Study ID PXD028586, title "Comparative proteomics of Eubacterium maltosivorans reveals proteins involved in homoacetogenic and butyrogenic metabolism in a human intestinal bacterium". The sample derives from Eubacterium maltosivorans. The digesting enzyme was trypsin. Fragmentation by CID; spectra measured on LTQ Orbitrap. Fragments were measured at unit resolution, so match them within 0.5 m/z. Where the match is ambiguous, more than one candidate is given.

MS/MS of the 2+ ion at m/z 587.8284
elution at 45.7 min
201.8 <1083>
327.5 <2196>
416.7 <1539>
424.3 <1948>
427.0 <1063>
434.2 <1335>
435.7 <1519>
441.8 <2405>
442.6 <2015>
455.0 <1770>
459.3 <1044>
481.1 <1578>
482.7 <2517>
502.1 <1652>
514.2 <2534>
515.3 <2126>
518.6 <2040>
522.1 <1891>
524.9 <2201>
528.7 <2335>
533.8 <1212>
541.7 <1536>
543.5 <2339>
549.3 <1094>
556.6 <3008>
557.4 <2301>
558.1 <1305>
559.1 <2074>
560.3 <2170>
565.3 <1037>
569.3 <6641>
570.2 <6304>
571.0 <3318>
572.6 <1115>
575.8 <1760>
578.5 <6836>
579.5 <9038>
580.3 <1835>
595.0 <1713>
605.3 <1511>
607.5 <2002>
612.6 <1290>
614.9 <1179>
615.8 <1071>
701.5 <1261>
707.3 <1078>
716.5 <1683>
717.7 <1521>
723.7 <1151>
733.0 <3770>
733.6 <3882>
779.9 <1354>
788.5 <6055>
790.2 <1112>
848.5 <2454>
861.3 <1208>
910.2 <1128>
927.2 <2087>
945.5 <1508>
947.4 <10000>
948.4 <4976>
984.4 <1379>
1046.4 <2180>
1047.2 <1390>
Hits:
1) KVVDGIEWTK: 99%
Formula: C54H87N13O16
Error: +2.4 ppm
Cleavages seen: 5 of 9
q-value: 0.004
Protein: D-3-phosphoglycerate dehydrogenase (CPZ25_016590, A0A4P9CDB3)
Taxon: Eubacterium maltosivorans
Interpreted peaks:
201.8 <1083> n/a
327.5 <2196> n/a
416.7 <1539> n/a
424.3 <1948> b(4)-H2O
427.0 <1063> n/a
434.2 <1335> y(3)
435.7 <1519> n/a
441.8 <2405> n/a
442.6 <2015> n/a
455.0 <1770> n/a
459.3 <1044> n/a
481.1 <1578> n/a
482.7 <2517> n/a
502.1 <1652> n/a
514.2 <2534> n/a
515.3 <2126> n/a
518.6 <2040> n/a
522.1 <1891> n/a
524.9 <2201> n/a
528.7 <2335> n/a
533.8 <1212> n/a
541.7 <1536> n/a
543.5 <2339> n/a
549.3 <1094> n/a
556.6 <3008> n/a
557.4 <2301> n/a
558.1 <1305> n/a
559.1 <2074> n/a
560.3 <2170> n/a
565.3 <1037> n/a
569.3 <6641> n/a
570.2 <6304> n/a
571.0 <3318> n/a
572.6 <1115> n/a
575.8 <1760> n/a
578.5 <6836> precursor-H2O++
579.5 <9038> n/a
580.3 <1835> n/a
595.0 <1713> n/a
605.3 <1511> n/a
607.5 <2002> n/a
612.6 <1290> n/a
614.9 <1179> n/a
615.8 <1071> n/a
701.5 <1261> n/a
707.3 <1078> n/a
716.5 <1683> n/a
717.7 <1521> n/a
723.7 <1151> n/a
733.0 <3770> n/a
733.6 <3882> y(6)
779.9 <1354> n/a
788.5 <6055> n/a
790.2 <1112> n/a
848.5 <2454> y(7)
861.3 <1208> n/a
910.2 <1128> n/a
927.2 <2087> n/a
945.5 <1508> n/a
947.4 <10000> y(8)
948.4 <4976> y(8) M+1
984.4 <1379> n/a
1046.4 <2180> y(9)
1047.2 <1390> y(9) M+1